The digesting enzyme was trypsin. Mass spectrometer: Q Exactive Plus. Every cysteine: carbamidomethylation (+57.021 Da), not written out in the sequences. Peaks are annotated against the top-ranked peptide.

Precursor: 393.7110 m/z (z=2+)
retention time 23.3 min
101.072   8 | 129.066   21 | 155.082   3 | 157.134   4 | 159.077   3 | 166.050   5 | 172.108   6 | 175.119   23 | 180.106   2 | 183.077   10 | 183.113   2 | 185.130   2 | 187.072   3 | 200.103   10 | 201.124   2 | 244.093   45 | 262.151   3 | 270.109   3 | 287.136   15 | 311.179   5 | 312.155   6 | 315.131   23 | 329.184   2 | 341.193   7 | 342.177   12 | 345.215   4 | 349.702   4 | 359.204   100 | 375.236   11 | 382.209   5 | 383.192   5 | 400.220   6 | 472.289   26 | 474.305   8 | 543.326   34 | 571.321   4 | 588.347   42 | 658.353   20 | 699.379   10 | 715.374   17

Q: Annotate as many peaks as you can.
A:
* 359.204 = y3
* 244.093 = b3
* 543.326 = y5
* 472.289 = y4
* 175.119 = y1
* 315.131 = b4
* 129.066 = b2
* 658.353 = y6
* 715.374 = y7
* 287.136 = a4
* 342.177 = y3-NH3
* 101.072 = a2
* 341.193 = y3-H2O
* 157.134 = internal AI-CO
* 187.072 = internal DA
* 159.077 = internal DA-CO
* 262.151 = y2
* 185.130 = internal AI

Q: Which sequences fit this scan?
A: AGDAIPSR
Match confidence: high, 99%
Other possibilities: none

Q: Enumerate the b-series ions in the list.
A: b2, b3 and b4.